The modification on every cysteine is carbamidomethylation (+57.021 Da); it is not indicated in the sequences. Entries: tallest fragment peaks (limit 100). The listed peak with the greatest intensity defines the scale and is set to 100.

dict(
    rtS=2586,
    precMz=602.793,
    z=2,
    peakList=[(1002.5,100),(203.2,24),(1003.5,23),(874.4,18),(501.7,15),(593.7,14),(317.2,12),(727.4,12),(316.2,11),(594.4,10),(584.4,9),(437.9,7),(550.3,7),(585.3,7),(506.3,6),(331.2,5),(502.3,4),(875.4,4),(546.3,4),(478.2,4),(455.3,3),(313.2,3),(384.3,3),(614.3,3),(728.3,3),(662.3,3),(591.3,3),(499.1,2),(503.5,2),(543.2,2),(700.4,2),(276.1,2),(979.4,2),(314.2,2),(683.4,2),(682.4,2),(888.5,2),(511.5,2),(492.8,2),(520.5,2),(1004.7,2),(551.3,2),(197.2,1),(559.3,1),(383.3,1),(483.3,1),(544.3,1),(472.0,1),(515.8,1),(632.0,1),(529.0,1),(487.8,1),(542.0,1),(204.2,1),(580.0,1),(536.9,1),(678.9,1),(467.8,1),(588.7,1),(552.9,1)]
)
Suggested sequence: RCPEALFQPS
How sure: tentative
Could also be: RCPEAIFQPS (tentative)
The I/L forms fit the peaks equally well.
Precursor neutral mass: 1203.571 Da
Peaks accounted for, assuming the first:
y2 203.2
y3-H2O 313.2
b2 317.2
y3 331.2
y4 478.2
b8 2+ 501.7
b4 543.2
b9 2+ 550.3
y5 591.3
precursor-H2O 2+ 593.7
b5 614.3
y6 662.3
b6 727.4
b6 13C 728.3
b7 874.4
b7 13C 875.4
b8 1002.5
b8 13C 1003.5

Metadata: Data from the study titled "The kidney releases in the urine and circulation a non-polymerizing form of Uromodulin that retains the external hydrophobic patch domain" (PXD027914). The material is from Homo sapiens. Experimental condition: method: Orbitrap Fusion Lumos, chymotrypsin digest, CID. Proteolytic enzyme: chymotrypsin. Precursors were fragmented using CID. Fragment m/z values are accurate only to about 0.5.